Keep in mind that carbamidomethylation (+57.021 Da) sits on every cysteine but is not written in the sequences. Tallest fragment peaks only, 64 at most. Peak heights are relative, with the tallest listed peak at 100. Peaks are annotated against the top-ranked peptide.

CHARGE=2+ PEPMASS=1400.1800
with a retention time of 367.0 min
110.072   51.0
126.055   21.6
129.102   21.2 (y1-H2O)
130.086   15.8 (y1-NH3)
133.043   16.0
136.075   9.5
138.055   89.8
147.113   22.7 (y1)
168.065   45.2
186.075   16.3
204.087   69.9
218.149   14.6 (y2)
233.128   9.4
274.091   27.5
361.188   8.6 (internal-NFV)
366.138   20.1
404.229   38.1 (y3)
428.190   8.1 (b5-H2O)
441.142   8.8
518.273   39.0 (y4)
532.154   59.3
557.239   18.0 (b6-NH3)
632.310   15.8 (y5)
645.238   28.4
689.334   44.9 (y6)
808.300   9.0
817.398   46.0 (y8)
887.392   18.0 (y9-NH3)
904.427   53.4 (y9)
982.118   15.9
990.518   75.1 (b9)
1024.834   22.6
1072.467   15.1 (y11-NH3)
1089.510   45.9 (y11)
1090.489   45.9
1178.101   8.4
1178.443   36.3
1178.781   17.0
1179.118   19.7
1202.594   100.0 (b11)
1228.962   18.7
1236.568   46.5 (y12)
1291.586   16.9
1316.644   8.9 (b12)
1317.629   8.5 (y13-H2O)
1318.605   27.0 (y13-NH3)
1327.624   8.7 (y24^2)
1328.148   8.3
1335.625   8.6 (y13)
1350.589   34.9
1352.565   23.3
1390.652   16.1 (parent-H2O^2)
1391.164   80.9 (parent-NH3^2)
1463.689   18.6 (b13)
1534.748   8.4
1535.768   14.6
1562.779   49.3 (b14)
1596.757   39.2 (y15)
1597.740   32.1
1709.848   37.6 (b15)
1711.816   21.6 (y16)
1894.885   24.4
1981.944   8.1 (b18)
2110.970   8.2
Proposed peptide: SGPFGQIFRPDNFVFGQSGAGNNWAK as its M+1 isotope
Conf.: highly likely, 90%
Close rivals: none in contention
Modifications: none; Chemical formula: C128H180N36O36; Bonds covered: 16 of 25; Observed mass: 2798.345 Da (M+1 peak); Residues the ladder does not order: S1-G2, P3-R9, G16-Q17, G19-A20

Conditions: Source organism: Homo sapiens. The enzyme used for digestion was trypsin. Acquired with HCD fragmentation.